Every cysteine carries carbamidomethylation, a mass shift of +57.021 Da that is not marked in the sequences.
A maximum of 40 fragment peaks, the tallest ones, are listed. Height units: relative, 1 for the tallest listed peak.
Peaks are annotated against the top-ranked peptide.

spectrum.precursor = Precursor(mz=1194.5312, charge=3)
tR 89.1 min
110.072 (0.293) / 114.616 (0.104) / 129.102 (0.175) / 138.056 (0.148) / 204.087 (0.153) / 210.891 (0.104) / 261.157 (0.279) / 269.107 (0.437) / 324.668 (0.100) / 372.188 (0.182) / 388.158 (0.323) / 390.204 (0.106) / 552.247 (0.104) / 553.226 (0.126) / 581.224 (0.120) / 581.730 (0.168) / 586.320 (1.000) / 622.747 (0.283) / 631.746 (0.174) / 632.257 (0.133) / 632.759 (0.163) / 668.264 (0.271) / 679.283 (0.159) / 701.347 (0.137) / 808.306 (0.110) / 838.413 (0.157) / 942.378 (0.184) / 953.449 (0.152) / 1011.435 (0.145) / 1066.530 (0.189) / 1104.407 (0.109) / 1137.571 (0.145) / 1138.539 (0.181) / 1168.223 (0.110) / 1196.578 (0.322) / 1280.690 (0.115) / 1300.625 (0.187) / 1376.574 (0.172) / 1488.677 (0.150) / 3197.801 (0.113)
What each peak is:
  261.16 y2 +NK
  390.20 y3 +E
  586.32 y5 +PV
  701.35 y6 +D
  838.41 y7 +H
  953.45 y8 +D
  1066.53 y9 +L
  1137.57 y10 +A
  1300.63 y11 +Y
  269.11 b2 +HM
  553.23 b4 +HF
  668.26 b5 +D
  1104.41 b9
  581.22 b10(2+) +G
  631.75 b11(2+) +T
  1488.68 b13 +LL
  129.10 y1-18
  372.19 y3-18
  388.16 b3-18
  808.31 b7-18
  622.75 b11-18(2+)
  679.28 b12-18(2+)
  110.07 immonium H
  581.73 b10(2+) 13C
Ranking:
* HMHFDGTDYGTLLSQQM[Oxidation]GM[Oxidation]VYALDHDPVENK | 99%
Calculated monoisotopic mass: 3580.5697 Da
Mass error: +0.6 ppm
Explained intensity: 70%
Bonds covered: 16 of 30
Neutral mass: 3580.572 Da
Residues whose order the peaks leave open: H1-M2, H3-F4, G6-Y9, S14-V20, P27-V28, N30-K31

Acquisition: Species: Homo sapiens. Experimental condition: material: urine; method: Orbitrap Exploris 480, FAIMS 3 compensation voltages, 180 min gradient. For digestion, trypsin was used. How were the ions fragmented? By HCD.